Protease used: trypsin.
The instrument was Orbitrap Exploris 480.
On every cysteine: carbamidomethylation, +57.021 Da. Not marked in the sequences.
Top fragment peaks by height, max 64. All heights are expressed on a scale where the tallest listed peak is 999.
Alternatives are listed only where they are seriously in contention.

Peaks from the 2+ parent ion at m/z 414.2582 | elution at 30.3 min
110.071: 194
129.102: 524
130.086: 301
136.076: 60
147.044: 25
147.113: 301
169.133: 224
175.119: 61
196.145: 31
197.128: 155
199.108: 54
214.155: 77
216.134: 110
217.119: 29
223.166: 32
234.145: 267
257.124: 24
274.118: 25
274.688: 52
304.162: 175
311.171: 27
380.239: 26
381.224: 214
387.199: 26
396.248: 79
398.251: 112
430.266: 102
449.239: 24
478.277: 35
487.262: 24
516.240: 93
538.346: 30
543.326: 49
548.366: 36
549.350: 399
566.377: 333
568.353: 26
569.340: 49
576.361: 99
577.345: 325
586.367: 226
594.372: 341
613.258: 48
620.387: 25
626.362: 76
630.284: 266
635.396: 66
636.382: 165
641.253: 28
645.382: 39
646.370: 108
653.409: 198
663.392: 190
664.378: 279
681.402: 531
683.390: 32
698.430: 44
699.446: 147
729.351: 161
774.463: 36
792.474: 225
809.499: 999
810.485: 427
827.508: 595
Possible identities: {"QRIPVSK": "70%", "QRPIVSK": "5%"}
These differ by one swap of neighbours.
Interpreted peaks for the first candidate: 147.113 (y1 +K), 234.145 (y2 +S), 430.266 (y4 +PV), 699.446 (y6 +RI), 398.251 (b3 +QRI), 594.372 (b5 +PV), 681.402 (b6 +S), 129.102 (y1-H2O), 130.086 (y1-NH3), 216.134 (y2-H2O), 217.119 (y2-NH3), 380.239 (b3-H2O), 381.224 (b3-NH3), 478.277 (b4-NH3), 576.361 (b5-H2O), 577.345 (b5-NH3), 663.392 (b6-H2O), 664.378 (b6-NH3), 566.377 (a5), 653.409 (a6), 827.508 (prec)